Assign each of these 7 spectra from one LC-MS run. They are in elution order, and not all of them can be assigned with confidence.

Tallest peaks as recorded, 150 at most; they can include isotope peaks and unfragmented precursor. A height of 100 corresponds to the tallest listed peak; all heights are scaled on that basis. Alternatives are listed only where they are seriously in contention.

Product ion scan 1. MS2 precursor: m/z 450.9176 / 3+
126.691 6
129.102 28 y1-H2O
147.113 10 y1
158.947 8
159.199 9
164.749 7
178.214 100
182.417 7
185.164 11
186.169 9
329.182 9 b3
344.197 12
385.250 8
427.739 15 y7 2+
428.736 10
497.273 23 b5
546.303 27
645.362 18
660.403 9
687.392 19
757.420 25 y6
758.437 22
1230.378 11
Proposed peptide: KEAPAPPK[GG]AEAK
Certainty: 90%
Runners-up: none
Order not fixed by the main ion series: K1-A3, P4-A5, P7-A11

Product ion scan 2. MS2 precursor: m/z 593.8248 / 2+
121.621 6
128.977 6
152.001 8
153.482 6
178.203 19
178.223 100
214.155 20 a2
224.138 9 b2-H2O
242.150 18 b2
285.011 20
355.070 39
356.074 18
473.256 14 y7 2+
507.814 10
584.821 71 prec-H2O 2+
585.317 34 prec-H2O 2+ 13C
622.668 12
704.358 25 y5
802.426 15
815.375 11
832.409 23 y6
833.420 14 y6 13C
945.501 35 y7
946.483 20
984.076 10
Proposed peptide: QLLQDEK[GG]AK
Certainty: 60%
Runners-up: QLLQDEKAK[GG] (30%)
Too few site-determining ions to place the modification firmly.

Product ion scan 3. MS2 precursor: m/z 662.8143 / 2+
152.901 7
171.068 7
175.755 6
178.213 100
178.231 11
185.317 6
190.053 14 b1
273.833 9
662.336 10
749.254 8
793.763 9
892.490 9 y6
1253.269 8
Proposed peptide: [Acetyl]-M[Oxidation]ENFQK[GG]VEK
Certainty: 80%
Runners-up: [Acetyl]-M[Oxidation]ENFQKVEK[GG] (10%)
Too few site-determining ions to place the modification firmly.

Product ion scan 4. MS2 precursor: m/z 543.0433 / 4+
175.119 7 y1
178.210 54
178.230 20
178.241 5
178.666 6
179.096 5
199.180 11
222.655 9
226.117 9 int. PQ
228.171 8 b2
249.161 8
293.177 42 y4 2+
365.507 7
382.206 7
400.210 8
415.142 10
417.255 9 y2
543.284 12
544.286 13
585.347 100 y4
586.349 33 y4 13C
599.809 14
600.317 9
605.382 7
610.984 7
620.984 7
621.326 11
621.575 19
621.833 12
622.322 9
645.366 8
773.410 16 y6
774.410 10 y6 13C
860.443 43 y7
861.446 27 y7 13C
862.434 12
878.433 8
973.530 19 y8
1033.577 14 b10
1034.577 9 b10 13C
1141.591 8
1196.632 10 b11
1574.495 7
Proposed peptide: VKPQPPLSDAYLSGMPAK[GG]R
Certainty: 90%
Runners-up: none
Order not fixed by the main ion series: V1-K2, P3-A10, G14-M15, P16-A17

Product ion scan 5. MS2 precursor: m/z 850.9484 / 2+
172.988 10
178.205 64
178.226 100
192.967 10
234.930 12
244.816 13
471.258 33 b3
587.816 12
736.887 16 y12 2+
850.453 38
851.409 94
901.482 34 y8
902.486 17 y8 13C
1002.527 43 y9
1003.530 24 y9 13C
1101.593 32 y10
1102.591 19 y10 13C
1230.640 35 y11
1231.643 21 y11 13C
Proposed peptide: DLK[GG]EVTPEGLQMVK
Certainty: 90%
Runners-up: none
Order not fixed by the main ion series: D1-L2, P7-K14

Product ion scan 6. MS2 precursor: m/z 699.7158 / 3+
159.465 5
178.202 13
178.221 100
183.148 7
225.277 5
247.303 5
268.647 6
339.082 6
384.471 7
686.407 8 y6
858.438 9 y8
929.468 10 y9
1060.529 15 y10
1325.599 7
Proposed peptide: QMLPIVLK[GG]MAGDQVANVR
Certainty: 60%
Runners-up: none

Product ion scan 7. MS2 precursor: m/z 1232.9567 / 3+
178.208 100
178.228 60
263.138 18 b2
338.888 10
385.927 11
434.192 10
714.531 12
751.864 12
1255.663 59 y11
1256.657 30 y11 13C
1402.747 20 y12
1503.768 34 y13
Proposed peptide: VYATILNAGTNTDGFK[GG]EQGVTFPSGDIQEQLIR
Certainty: 60%
Runners-up: none

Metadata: Species of origin: Homo sapiens. Experimental condition: strain: HEK293T; material: cells; extract: K-ε-GG ubiquitin remnant peptide enrichment. Enzymatic digestion was performed using trypsin. Fragmentation by HCD; spectra measured on Orbitrap Fusion Lumos.